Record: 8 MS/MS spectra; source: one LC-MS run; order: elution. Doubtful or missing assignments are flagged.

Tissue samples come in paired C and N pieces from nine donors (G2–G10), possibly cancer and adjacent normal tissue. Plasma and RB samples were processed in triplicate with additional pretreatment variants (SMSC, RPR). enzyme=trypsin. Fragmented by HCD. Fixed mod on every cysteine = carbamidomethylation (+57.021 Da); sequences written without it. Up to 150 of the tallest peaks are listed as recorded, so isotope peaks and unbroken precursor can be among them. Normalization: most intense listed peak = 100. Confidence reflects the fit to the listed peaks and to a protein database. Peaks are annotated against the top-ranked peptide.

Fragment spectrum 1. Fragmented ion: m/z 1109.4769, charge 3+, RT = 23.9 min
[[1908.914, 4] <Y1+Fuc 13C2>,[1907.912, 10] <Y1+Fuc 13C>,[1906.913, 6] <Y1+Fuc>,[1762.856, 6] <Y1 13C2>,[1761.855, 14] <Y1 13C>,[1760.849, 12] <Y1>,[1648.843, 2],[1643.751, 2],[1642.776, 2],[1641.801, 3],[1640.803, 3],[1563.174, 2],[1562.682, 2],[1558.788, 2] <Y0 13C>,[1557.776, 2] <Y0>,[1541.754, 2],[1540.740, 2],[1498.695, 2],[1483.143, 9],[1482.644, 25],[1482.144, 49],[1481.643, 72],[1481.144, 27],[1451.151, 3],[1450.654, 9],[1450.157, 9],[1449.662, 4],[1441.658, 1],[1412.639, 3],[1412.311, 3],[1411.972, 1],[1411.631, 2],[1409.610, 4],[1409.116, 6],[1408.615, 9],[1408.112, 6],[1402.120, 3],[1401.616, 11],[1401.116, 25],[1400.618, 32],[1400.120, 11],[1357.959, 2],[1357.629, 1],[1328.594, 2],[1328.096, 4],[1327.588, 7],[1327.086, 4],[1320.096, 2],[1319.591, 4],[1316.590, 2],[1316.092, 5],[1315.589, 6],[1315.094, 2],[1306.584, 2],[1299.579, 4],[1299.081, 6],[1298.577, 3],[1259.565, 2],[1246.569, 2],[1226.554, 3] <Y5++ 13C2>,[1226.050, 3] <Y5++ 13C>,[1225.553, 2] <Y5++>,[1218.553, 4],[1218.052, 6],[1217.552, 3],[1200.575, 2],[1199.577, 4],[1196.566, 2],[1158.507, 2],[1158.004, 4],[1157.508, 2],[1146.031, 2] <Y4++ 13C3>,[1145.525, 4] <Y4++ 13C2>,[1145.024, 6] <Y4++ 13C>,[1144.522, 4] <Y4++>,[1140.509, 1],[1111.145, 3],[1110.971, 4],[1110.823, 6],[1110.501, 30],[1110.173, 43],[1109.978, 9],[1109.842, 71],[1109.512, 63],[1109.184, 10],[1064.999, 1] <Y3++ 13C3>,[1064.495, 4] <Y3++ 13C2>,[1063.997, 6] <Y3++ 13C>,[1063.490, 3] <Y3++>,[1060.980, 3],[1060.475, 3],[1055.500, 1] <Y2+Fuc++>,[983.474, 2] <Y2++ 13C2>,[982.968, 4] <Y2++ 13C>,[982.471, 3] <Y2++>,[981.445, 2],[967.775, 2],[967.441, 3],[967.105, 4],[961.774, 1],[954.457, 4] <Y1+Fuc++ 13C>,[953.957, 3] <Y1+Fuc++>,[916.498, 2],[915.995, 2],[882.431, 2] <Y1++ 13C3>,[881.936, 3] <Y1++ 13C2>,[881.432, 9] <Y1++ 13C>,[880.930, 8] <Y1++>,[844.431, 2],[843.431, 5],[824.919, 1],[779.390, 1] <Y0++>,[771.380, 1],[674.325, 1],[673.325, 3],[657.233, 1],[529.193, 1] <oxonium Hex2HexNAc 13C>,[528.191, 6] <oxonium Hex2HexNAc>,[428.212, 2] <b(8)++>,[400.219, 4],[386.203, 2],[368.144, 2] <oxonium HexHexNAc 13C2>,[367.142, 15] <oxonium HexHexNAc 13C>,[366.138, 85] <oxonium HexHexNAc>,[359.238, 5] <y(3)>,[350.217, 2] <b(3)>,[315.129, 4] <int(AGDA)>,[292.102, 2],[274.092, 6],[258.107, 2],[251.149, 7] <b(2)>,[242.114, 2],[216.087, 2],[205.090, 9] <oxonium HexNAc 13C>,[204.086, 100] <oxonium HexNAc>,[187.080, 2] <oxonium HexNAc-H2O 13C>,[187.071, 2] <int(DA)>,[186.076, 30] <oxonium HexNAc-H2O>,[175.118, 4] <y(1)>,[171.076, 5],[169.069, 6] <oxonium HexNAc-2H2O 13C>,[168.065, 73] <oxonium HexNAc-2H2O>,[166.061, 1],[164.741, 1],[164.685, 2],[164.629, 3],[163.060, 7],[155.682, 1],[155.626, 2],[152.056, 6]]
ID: LHVGNYNGTAGDALR carrying about 1769 Da of N-glycan of unsettled composition, 0.90

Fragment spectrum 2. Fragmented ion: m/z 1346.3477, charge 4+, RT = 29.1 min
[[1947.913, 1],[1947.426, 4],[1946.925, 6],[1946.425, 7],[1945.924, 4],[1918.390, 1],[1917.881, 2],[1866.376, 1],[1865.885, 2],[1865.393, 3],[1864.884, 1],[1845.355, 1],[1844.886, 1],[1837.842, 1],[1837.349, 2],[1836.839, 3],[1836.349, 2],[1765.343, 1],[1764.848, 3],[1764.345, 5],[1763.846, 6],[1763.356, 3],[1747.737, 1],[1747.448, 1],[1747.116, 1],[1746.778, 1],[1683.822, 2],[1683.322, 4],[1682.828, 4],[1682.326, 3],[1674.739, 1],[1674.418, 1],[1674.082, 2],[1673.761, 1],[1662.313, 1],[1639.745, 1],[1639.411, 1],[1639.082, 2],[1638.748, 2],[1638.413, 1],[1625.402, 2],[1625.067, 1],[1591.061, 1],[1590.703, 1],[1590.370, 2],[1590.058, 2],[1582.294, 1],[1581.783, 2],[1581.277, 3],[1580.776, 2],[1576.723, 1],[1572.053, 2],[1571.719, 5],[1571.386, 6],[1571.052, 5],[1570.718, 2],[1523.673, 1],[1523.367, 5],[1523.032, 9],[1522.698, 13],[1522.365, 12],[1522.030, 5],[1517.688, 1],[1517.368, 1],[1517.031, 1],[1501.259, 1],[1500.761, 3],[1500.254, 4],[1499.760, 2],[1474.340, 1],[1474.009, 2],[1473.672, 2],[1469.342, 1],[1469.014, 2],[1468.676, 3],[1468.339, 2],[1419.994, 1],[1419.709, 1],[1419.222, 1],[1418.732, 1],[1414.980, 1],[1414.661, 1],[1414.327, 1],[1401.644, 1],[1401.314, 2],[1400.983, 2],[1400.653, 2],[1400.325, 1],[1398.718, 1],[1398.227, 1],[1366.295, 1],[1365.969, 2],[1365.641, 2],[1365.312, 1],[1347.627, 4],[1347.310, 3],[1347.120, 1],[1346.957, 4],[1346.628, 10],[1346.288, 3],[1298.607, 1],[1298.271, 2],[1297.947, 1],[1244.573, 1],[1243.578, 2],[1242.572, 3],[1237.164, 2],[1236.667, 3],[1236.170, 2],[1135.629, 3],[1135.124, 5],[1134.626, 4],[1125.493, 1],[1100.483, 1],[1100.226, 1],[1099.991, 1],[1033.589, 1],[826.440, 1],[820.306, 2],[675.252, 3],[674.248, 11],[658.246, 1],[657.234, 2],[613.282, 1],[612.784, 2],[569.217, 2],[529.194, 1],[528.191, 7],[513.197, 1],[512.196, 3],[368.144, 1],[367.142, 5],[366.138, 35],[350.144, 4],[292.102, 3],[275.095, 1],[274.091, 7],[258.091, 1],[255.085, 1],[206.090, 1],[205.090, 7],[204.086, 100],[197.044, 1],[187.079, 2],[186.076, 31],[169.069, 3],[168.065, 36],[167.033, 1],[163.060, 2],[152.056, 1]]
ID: unassigned

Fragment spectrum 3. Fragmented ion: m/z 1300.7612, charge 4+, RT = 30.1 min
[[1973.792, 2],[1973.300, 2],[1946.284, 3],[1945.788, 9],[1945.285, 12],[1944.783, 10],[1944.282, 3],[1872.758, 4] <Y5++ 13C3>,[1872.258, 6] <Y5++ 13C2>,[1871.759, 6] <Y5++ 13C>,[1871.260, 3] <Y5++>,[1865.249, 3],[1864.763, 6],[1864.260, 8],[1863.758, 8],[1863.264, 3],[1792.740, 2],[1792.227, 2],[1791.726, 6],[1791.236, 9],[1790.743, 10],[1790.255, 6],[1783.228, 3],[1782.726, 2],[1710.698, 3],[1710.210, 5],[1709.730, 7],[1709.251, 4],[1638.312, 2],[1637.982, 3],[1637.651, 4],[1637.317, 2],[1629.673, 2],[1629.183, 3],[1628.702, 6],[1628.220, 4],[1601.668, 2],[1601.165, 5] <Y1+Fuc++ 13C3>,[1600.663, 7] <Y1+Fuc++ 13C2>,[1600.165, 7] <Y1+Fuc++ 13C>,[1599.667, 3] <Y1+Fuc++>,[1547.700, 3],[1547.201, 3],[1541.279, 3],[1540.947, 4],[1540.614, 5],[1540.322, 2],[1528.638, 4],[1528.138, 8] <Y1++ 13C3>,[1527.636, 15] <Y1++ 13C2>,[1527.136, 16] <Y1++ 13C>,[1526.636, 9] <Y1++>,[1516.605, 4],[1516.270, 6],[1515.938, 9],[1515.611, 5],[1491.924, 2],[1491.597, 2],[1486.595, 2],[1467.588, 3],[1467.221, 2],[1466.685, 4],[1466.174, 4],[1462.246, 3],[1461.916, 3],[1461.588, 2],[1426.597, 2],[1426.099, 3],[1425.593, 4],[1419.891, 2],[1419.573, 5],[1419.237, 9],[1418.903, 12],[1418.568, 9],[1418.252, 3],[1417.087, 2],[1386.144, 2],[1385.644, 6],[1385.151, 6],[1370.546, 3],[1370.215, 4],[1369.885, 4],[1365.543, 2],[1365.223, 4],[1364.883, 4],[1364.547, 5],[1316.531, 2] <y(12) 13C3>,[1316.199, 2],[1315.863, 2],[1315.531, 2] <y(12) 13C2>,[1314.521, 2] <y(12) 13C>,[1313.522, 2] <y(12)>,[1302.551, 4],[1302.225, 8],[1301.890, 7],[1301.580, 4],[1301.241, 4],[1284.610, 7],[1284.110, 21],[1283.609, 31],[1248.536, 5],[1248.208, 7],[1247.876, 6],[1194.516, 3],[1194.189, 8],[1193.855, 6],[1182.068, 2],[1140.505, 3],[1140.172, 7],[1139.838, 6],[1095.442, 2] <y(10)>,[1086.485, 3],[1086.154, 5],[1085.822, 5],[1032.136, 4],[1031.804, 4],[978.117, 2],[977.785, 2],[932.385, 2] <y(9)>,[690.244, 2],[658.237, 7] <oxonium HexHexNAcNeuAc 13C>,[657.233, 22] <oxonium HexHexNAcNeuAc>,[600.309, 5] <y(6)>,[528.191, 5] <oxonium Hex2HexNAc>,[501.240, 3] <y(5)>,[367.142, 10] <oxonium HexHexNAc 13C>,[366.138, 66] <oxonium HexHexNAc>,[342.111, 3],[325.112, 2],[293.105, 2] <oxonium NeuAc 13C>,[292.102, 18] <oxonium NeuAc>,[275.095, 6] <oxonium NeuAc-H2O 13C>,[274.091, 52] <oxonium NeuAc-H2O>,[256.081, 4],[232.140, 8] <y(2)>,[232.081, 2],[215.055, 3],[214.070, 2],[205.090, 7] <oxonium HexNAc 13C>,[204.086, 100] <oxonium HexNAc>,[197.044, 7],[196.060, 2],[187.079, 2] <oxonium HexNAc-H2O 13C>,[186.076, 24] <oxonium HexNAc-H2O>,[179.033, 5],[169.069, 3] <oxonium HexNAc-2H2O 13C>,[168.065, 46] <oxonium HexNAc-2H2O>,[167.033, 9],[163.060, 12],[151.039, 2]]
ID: GYYN[Glycan:HexNAc4Hex5Fuc1NeuAc2]QSEAGSHTLQSMYGCDVGPDGR, 0.90
Modified residues: an N-glycan of composition HexNAc4Hex5Fuc1NeuAc2 on N4
Chemical formula: C208H319N41O109S2
Precursor error: +0.7 ppm
Matched intensity: 47%
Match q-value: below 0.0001

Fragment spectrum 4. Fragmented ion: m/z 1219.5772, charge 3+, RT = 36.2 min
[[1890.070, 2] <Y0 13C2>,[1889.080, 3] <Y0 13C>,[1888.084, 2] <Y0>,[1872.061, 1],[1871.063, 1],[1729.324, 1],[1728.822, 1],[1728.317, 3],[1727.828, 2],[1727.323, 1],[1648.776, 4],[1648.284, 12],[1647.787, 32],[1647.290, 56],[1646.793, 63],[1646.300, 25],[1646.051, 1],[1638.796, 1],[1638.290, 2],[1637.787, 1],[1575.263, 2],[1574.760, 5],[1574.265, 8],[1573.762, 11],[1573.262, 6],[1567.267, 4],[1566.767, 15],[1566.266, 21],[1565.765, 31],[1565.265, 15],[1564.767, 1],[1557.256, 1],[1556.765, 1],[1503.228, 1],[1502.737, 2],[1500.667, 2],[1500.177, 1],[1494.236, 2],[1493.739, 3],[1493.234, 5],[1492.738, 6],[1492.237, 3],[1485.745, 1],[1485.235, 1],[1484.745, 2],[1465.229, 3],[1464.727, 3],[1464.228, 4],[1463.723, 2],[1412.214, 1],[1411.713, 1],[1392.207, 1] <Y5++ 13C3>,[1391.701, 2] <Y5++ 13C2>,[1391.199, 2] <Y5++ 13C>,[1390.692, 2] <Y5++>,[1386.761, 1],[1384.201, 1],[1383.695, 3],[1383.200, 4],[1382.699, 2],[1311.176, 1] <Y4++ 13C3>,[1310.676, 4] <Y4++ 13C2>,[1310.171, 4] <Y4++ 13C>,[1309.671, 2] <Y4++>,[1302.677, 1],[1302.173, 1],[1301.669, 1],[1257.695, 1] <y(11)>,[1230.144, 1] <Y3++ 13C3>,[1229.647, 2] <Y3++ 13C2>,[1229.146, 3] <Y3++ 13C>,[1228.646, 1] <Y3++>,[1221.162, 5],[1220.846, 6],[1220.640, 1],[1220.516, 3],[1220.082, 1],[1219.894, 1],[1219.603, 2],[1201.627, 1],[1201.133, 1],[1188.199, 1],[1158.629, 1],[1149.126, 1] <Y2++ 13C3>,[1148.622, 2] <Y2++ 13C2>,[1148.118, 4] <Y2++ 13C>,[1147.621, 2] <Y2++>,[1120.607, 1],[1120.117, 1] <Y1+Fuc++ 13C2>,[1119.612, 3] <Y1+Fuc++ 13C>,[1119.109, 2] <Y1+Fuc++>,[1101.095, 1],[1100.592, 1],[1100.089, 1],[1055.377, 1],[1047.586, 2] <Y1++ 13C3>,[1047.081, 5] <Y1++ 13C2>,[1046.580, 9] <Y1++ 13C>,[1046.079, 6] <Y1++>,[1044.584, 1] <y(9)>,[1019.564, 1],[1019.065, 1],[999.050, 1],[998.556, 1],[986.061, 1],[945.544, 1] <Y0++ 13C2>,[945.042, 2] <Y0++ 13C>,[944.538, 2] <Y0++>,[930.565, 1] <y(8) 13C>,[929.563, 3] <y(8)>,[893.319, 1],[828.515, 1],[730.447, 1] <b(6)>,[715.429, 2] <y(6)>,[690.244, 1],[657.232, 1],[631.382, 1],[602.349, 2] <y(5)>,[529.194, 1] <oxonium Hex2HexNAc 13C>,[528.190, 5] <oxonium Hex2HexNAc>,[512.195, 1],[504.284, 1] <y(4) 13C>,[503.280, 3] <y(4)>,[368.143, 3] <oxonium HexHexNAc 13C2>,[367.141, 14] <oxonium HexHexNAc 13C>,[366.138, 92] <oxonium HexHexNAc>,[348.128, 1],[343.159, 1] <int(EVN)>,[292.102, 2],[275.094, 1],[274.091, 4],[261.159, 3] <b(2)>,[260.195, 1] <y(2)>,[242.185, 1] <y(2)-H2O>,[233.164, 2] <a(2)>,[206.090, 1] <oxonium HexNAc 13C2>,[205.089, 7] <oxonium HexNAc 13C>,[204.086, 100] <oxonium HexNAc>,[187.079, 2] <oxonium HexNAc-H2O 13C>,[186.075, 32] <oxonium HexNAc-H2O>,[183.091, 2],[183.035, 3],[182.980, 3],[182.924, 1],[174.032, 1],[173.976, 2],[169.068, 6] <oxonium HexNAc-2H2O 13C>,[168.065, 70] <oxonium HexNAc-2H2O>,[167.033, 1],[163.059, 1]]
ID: IFLKEVNDTLLVNELK plus an N-glycan near 1769 Da; its composition is open, 0.90

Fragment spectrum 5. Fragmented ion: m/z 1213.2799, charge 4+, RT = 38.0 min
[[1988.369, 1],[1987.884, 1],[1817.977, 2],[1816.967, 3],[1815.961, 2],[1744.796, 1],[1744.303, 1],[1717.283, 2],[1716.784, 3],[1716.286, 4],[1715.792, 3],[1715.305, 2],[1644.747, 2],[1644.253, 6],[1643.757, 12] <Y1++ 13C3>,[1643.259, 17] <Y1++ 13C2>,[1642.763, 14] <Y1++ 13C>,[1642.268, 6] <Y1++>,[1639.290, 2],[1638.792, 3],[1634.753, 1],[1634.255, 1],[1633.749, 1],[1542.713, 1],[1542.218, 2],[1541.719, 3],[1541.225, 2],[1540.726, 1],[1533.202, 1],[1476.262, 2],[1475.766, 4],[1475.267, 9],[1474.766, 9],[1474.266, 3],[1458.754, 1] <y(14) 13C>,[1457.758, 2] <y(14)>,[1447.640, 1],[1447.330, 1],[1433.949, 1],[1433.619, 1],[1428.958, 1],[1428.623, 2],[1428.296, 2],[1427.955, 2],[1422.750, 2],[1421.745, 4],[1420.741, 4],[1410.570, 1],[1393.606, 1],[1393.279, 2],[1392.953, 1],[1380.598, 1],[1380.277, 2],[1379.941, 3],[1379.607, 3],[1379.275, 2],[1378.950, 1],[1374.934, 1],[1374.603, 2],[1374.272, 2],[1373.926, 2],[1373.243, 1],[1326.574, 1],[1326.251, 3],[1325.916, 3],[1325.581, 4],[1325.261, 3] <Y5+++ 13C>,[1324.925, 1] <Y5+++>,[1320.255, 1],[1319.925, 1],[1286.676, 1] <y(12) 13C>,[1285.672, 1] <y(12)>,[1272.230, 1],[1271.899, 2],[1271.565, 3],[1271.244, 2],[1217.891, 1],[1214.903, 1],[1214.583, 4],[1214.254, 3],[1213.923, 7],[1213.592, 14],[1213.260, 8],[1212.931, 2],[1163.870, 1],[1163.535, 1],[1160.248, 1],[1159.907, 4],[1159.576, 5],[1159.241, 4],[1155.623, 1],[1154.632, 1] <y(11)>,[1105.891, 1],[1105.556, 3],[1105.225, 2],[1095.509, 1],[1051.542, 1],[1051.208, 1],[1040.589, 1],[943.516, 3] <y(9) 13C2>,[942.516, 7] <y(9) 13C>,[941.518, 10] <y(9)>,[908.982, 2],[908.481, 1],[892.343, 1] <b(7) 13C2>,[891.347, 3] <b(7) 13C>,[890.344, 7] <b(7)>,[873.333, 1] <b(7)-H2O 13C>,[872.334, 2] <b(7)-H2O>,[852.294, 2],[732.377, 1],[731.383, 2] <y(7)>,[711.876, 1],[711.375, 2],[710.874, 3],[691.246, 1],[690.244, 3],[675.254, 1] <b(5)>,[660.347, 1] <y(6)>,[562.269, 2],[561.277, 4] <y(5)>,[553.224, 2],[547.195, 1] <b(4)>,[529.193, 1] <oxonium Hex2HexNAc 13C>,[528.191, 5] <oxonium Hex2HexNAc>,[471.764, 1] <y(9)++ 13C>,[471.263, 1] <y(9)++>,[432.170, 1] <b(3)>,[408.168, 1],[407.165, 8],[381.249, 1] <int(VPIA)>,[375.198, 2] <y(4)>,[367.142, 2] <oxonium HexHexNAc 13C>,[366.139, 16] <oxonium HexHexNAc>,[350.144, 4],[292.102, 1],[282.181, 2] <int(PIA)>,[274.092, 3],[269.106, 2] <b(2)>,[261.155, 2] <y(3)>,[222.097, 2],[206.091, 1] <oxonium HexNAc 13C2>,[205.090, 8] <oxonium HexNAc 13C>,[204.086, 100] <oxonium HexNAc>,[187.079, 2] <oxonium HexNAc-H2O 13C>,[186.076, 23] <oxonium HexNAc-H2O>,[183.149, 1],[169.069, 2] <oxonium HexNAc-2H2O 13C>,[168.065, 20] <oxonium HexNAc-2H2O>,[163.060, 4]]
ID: MHYDQSQPPYYNVTAMNVPIAVWNGGK, glycosylated (about 1769 Da of glycan, composition uncertain), taking the precursor as the M+1 isotope peak, 0.90

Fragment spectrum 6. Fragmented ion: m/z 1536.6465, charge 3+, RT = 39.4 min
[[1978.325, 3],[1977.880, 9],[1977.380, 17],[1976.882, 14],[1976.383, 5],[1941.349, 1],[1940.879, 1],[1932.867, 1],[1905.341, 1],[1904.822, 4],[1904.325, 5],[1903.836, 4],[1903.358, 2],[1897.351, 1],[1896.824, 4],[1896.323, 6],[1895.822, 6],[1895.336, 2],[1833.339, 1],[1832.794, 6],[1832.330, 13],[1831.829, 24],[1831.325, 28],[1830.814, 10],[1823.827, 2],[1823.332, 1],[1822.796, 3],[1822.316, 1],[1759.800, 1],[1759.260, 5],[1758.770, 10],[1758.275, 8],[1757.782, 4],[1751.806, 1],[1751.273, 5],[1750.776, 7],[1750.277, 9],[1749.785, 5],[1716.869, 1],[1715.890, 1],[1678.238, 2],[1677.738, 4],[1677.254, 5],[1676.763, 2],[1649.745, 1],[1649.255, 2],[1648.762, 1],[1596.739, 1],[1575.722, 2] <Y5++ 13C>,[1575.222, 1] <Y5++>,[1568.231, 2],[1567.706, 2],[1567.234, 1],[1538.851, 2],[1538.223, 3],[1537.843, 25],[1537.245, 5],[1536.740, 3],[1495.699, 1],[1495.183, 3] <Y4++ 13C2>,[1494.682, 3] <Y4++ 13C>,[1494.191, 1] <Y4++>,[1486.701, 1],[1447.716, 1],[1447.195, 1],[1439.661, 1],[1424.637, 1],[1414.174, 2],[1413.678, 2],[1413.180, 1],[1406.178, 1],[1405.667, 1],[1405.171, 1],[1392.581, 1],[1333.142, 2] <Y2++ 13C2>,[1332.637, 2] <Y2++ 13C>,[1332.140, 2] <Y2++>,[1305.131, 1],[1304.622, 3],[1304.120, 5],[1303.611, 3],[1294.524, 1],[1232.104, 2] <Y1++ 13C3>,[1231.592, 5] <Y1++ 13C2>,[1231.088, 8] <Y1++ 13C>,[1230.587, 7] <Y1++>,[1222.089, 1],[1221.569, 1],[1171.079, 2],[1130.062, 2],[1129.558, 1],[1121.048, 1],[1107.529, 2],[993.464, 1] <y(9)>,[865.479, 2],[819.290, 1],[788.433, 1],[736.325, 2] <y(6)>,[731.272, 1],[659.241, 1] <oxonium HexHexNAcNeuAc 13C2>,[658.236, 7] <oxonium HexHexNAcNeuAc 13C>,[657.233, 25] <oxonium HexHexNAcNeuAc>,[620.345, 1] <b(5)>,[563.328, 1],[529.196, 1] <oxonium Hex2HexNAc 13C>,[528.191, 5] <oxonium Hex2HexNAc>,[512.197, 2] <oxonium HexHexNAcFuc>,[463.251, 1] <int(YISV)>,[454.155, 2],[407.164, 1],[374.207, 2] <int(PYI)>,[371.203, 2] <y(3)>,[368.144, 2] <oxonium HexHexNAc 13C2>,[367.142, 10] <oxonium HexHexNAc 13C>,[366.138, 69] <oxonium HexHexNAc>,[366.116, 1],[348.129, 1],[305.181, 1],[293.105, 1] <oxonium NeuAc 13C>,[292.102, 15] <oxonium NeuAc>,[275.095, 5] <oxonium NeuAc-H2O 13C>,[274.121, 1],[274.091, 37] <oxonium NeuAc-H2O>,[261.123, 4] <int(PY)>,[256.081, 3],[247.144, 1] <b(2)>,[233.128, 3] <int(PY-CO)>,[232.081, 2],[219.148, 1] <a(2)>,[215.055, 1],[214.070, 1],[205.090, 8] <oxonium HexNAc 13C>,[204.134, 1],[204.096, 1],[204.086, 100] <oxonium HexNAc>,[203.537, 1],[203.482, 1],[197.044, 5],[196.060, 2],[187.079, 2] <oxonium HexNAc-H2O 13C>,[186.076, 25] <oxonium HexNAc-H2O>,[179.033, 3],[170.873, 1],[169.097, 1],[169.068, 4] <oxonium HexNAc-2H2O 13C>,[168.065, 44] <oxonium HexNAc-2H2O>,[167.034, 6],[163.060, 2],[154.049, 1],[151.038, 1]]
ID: VFPYISVMVNN[Glycan:HexNAc4Hex5Fuc1NeuAc2]GSLSYDHSK, 0.90
Modified residues: an N-glycan of composition HexNAc4Hex5Fuc1NeuAc2 on N11
Chemical formula: C192H299N31O96S
Precursor error: -0.3 ppm
Matched intensity: 52%
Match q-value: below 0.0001

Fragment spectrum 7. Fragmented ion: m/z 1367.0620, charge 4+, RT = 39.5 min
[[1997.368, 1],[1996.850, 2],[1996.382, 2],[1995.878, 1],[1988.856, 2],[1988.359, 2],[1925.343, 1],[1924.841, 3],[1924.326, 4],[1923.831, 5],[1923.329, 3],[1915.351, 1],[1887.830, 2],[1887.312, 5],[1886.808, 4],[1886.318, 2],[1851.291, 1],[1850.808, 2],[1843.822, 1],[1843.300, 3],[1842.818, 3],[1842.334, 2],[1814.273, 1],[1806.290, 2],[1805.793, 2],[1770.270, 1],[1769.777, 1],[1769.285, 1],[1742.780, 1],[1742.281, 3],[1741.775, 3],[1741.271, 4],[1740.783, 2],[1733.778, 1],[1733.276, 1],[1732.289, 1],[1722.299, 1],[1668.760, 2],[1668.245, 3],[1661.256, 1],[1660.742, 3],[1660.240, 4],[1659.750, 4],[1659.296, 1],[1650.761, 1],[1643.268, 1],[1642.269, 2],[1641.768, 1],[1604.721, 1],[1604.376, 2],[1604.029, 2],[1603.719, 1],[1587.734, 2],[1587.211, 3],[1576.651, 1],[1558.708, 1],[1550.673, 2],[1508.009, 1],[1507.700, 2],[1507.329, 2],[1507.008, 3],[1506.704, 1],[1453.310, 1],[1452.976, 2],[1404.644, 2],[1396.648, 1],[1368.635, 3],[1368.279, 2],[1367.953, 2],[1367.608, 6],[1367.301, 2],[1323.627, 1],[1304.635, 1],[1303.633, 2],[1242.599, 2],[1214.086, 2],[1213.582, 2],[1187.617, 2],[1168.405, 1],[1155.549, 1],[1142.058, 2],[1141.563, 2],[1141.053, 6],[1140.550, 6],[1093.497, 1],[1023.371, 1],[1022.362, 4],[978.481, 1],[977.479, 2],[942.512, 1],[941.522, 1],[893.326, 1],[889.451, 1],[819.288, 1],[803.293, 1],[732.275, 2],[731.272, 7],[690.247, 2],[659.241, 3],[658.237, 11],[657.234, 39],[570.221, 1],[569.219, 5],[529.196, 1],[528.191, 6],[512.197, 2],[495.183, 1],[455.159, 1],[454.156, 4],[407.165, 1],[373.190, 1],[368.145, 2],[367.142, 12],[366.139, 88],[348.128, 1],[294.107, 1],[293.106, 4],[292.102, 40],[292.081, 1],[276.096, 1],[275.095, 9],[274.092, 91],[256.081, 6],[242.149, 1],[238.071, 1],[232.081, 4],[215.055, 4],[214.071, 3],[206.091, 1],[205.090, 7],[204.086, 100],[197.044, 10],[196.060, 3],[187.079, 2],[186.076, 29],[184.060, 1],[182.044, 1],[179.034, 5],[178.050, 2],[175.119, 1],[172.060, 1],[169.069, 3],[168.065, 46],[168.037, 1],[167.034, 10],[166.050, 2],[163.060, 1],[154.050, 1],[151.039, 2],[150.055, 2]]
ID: no confident match

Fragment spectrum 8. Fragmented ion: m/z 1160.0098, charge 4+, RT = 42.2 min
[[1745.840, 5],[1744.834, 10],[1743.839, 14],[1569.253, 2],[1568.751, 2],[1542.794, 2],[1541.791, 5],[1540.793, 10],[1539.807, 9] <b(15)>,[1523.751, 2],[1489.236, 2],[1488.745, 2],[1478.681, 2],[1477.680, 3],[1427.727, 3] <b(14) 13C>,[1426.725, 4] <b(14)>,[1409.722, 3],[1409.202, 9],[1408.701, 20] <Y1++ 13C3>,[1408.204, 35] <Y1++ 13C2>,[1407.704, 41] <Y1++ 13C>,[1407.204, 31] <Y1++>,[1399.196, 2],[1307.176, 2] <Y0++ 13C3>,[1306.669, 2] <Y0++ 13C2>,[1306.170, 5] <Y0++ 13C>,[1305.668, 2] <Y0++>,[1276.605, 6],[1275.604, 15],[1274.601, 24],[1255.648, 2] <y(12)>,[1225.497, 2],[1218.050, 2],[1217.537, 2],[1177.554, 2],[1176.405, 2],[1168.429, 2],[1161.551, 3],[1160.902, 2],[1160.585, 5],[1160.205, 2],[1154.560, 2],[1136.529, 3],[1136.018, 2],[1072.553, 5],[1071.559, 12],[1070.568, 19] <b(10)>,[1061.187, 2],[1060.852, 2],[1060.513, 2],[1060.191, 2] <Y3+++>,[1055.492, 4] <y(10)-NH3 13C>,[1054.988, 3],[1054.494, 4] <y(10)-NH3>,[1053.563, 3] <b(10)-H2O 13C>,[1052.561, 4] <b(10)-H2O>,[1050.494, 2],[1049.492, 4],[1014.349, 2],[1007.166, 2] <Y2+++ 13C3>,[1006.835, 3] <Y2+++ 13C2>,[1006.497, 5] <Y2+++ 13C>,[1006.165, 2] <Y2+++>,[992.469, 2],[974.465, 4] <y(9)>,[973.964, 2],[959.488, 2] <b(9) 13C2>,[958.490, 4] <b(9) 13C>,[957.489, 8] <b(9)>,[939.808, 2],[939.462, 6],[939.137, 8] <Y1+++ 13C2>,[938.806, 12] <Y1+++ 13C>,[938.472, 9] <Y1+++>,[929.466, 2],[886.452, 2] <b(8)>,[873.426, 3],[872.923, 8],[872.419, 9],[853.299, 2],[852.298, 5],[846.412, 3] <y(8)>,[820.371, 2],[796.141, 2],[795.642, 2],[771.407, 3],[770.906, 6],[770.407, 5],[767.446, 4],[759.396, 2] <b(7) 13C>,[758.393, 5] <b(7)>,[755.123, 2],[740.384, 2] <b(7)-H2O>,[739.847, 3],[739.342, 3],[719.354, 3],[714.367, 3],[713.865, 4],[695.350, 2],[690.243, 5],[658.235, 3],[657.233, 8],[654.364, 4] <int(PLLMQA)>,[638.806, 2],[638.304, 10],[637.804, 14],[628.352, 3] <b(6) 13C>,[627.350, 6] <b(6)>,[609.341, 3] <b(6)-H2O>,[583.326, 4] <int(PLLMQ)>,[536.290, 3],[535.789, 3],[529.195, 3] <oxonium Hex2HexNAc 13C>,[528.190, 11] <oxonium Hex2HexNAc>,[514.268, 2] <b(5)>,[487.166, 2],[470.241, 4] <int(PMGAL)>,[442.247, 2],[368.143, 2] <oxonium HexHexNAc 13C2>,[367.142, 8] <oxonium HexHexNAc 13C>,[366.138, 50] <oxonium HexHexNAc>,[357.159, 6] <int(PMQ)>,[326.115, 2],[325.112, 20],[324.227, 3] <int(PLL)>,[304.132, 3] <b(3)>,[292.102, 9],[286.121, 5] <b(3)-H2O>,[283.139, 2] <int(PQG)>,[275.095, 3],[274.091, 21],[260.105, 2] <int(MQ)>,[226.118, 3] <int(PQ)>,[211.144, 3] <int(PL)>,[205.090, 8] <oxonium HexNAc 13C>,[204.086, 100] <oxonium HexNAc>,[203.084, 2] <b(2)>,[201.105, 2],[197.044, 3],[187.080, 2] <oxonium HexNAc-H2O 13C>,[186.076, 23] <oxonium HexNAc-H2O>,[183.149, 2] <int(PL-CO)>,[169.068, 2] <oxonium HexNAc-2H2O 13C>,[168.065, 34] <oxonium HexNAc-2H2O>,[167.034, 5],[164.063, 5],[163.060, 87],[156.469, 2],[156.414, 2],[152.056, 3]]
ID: MATPLLMQALPMGALPQGPMQNATK with an N-glycan of about 2027 Da, composition not settled, 0.90